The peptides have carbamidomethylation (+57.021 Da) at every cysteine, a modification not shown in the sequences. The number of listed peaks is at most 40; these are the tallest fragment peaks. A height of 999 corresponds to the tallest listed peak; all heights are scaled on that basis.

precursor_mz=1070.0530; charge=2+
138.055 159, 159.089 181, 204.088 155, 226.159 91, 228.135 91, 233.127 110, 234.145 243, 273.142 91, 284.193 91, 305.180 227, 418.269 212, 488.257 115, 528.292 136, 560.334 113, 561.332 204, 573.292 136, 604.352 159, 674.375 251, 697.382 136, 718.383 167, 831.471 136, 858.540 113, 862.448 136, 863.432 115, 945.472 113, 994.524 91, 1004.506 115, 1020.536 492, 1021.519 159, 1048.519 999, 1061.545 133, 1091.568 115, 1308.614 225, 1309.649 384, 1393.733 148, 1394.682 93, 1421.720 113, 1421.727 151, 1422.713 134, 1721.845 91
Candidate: RPGVYTSTWPYLNWIASK (very high, 99%)
Monoisotopic mass: 2138.0949 Da | Bonds covered: 10 of 17 | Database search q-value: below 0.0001 | Order not fixed by the main ion series: R1-T6, S7-T8, S17-K18
Matched peaks:
| m/z | ion |
|---|---|
| 228.135 | LN internal |
| 234.145 | y2 |
| 305.180 | y3 |
| 418.269 | y4 |
| 573.292 | b10++ |
| 604.352 | y5 |
| 674.375 | b6 |
| 718.383 | y6 |
| 831.471 | y7 |
| 862.448 | b8 |
| 994.524 | y8 |
| 1048.519 | b9 |
| 1061.545 | prec-NH3++ |
| 1091.568 | y9 |
| 1308.614 | b11 |
| 1393.733 | a12 |
| 1421.720 | b12 |
| 1422.713 | b12 13C |
| 1721.845 | b14 |

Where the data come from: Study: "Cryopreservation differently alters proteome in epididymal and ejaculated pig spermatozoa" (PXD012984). Species sampled: Sus scrofa domesticus. The study compares the proteome of fresh and frozen-thawed boar spermatozoa taken from the cauda epididymis and from the ejaculate of the same boars, which differ in how well they survive freezing. Four sperm sources (fresh and frozen-thawed, epididymal and ejaculated) were quantified by SWATH with three technical replicates each. Recorded for this sample: material: spermatozoa. The protease used was trypsin. The spectra were recorded on TripleTOF 5600.